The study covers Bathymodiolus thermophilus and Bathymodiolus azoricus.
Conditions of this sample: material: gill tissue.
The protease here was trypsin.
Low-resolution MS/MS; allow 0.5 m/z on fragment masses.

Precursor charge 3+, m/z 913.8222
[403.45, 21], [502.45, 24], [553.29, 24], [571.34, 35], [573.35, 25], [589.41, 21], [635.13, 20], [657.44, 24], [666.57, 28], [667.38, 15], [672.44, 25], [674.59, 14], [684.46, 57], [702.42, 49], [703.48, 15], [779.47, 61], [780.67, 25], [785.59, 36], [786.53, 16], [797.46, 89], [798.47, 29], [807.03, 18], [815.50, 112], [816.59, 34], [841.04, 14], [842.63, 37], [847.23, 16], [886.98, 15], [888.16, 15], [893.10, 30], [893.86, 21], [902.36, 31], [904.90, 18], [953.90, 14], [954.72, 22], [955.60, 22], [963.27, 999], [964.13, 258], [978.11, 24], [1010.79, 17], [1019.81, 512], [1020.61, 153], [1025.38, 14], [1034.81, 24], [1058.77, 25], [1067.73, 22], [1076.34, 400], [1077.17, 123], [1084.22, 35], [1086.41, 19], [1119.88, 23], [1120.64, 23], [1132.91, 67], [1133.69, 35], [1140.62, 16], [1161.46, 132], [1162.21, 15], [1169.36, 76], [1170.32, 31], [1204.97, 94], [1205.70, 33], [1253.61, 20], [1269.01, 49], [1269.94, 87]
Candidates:
* TTESGLIIPGSASEKPSEGIIVAVGNGR | 99%
Error: -0.1 ppm
Measured neutral mass: 2738.445 Da
Order not shown by the fragments: T1-E3, P9-S11, A12-E18, G19-I20, G25-R28
Ion assignments: 403.45: y4, 502.45: y5, 571.34: b6-18, 573.35: y6, 589.41: b6, 684.46: b7-18, 702.42: b7, 703.48: b7 M+1, 785.59: y8, 786.53: y8 M+1, 797.46: b8-18, 798.47: b8-18 M+1, 815.50: b8, 816.59: b8 M+1, 842.63: y17^2, 893.10: b18^2, 963.27: y20^2, 978.11: b20^2, 1019.81: y21^2, 1034.81: b21^2, 1076.34: y22^2, 1084.22: b22^2, 1119.88: b23^2, 1132.91: y23^2, 1161.46: y24^2, 1169.36: b24^2, 1204.97: y25^2